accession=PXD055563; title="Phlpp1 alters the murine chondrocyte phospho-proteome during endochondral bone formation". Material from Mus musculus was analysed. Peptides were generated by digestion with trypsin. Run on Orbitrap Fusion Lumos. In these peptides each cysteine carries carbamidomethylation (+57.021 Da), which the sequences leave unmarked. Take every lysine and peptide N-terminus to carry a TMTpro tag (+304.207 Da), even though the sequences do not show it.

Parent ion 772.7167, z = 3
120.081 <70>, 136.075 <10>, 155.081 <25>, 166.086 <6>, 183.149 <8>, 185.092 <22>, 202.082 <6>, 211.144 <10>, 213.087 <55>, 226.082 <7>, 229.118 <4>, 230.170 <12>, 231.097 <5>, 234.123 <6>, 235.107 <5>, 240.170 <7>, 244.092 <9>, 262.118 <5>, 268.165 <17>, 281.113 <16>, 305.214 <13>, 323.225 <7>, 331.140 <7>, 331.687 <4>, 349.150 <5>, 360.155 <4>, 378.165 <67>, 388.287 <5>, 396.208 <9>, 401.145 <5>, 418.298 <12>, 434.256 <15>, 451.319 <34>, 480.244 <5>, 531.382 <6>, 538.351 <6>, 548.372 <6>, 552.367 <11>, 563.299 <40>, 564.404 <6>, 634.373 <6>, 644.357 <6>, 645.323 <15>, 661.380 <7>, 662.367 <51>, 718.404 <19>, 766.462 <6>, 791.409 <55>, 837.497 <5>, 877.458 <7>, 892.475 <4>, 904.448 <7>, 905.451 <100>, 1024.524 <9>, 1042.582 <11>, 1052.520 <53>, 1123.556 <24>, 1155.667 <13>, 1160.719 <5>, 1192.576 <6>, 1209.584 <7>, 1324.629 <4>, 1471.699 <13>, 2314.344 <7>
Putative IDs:
1) EEVENFASNFSLPGLPDF, 0.99
Precursor error: +0.0 ppm
Matched intensity: 77%
Organism: Mus musculus
Order not shown by the fragments: S8-N9, S11-L12, P13-L15
Explained peaks:
120.081: Imm-F
155.081: int PG
166.086: y1+
183.149: int LP-CO
185.092: int PD-CO
202.082: int SN
211.144: int LP
213.087: int PD
226.082: int EN-H2O
229.118: int EV
234.123: int NF-CO
235.107: int FS
244.092: int EN
262.118: int NF
268.165: int LPG
281.113: y2+
305.214: intact tag
331.140: int SNF-H2O
349.150: int SNF
360.155: y3-H2O+
378.165: y3+
434.256: b1+
480.244: int PGLPD
563.299: b2+
634.373: a3+
644.357: b3-H2O+
645.323: y6+
662.367: b3+
791.409: b4+
877.458: a5+
905.451: b5+
1024.524: a6+
1052.520: b6+
1123.556: b7+
1192.576: b8-H2O+
1324.629: b9+
1471.699: b10+